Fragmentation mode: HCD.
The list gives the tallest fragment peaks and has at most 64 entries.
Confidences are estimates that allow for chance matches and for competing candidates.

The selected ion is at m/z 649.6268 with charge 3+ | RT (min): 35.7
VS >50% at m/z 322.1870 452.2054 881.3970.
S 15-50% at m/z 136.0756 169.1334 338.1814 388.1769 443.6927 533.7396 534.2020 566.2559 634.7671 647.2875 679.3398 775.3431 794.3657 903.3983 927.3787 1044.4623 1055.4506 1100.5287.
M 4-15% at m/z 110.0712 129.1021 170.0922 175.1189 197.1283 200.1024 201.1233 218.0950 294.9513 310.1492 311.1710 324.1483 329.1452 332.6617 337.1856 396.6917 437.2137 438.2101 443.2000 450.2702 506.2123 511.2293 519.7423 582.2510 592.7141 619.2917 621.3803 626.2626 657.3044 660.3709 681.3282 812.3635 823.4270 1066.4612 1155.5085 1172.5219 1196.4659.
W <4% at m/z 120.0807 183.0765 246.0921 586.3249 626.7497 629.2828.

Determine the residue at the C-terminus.
Arginine (R).

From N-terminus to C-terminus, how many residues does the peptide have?
A total of 16 residues.

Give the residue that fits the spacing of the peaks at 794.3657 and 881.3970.
The spacing comes out at 87.0313. That corresponds to serine (S), residue mass 87.0320.

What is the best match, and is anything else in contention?
GSHDHIQQYSDIEDFR (0.99)

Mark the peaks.
- 175.1189: y1
- 322.1870: y2
- 437.2137: y3
- 566.2559: y4
- 679.3398: y5
- 794.3657: y6
- 881.3970: y7
- 1044.4623: y8
- 1172.5219: y9
- 534.2020: b5
- 647.2875: b6
- 324.1483: b6(2+)
- 775.3431: b7
- 388.1769: b7(2+)
- 903.3983: b8
- 452.2054: b8(2+)
- 1066.4612: b9
- 533.7396: b9(2+)
- 634.7671: b11(2+)
- 629.2828: b6-H2O
- 443.2000: b8-H2O(2+)
- 443.6927: b8-NH3(2+)
- 506.2123: a5
- 619.2917: a6
- 110.0712: imm(H)
- 120.0807: imm(F)
- 136.0756: imm(Y)

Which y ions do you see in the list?
y1, y2, y3, y4, y5, y6, y7, y8 and y9.